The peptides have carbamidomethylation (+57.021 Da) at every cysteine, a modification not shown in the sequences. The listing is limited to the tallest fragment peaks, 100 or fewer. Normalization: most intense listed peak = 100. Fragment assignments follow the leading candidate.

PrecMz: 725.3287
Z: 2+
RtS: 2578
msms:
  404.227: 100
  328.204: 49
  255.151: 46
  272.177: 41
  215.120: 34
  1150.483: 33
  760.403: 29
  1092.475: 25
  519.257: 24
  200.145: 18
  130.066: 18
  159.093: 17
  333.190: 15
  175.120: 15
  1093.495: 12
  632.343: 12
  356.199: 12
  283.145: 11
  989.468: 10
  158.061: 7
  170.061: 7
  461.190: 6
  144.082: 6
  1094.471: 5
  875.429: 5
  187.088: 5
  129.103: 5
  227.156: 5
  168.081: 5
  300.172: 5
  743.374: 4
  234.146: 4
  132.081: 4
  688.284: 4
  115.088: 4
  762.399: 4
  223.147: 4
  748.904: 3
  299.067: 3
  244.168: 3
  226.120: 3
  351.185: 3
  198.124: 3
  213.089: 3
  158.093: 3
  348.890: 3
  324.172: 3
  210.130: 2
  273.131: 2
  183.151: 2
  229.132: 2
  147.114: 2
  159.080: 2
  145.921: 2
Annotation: 175.120 -> y1 +R, 333.190 -> y3 +GT, 404.227 -> y4 +A, 519.257 -> y5 +D, 632.343 -> y6 +I, 760.403 -> y7 +Q, 875.429 -> y8 +D, 1150.483 -> y10 +CN(deam), 300.172 -> b2 +WL, 158.093 -> y1-NH3, 743.374 -> y7-NH3, 272.177 -> a2, 159.093 -> immonium W
Candidate sequences:
1) WLCN(deam)DQIDAGTR, 0.99
Mods: deamidation on N4; Calculated monoisotopic mass: 1448.6354 Da; Error: +5.1 ppm; Explained intensity: 46%; Cleavages seen: 8 of 11; Order not fixed by the main ion series: W1-L2, C3-N4, G10-T11

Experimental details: The sample originates from Homo sapiens. Digestion was done with trypsin. Fragmented using HCD.